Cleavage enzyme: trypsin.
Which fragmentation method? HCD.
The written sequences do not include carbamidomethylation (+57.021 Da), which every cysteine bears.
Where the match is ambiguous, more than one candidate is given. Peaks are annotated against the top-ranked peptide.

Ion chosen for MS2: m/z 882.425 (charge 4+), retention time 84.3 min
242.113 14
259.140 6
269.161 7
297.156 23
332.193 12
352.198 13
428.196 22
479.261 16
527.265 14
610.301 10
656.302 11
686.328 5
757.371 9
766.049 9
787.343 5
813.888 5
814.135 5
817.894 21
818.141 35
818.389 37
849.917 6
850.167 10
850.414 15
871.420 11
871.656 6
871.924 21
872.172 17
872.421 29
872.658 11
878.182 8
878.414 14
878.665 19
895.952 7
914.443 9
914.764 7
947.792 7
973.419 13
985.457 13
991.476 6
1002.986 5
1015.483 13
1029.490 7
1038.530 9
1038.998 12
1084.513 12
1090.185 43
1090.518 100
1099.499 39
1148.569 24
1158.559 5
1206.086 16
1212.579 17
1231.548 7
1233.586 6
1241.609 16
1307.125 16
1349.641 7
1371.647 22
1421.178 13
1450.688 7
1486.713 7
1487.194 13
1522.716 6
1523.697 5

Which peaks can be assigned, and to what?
[(332.193, "y3 +GQK"), (479.261, "y4 +F"), (610.301, "y5 +M"), (757.371, "y6 +F"), (871.420, "y7 +N"), (985.457, "y8 +N"), (1099.499, "y9 +N"), (1212.579, "y10 +L"), (1349.641, "y11 +H"), (1450.688, "y12 +T"), (895.952, "y15++ +RAI"), (1038.530, "y18++ +AVD"), (1148.569, "y20++ +GY"), (766.049, "y20+++"), (1206.086, "y21++ +D"), (1241.609, "y22++ +A"), (1307.125, "y23++ +M"), (1371.647, "y24++ +E"), (914.764, "y24+++"), (1421.178, "y25++ +V"), (947.792, "y25+++"), (1486.713, "y26++ +M"), (991.476, "y26+++"), (1090.185, "y30+++"), (817.894, "y30++++"), (849.917, "y31++++ +K"), (259.140, "b2 +[Carbamyl]-SK"), (686.328, "b7"), (914.443, "b9 +VE"), (1231.548, "b12 +MAD"), (1038.998, "b20++"), (242.113, "b2-NH3"), (297.156, "int. PGAA"), (352.198, "int. ITH"), (428.196, "int. PGAAM"), (527.265, "int. PGAAMV"), (818.141, "y30++++ 13C"), (818.389, "y30++++ 13C2"), (850.167, "y31++++ 13C"), (850.414, "y31++++ 13C2"), (1090.518, "y30+++ 13C")]

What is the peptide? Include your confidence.
[Carbamyl]-SKPGAAMVEMADGYAVDRAITHLNNNFMFGQK (near certain)